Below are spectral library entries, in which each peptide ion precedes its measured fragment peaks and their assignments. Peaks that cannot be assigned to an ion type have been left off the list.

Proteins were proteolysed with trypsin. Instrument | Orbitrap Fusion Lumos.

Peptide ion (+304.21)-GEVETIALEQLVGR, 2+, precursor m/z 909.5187
232.140 50 y2+
305.214 38 tag ion
362.235 53 b1+
491.277 83 b2+
572.350 100 y5+
590.345 61 b3+
719.389 49 b4+
820.436 62 b5+
885.515 50 y8+
901.006 43 precursor-NH3++
933.523 58 b6+
1004.565 55 b7+
1099.644 54 y10+
1100.650 67 y10+ isotope
1246.676 40 b9+
Assignment confidence: 0.99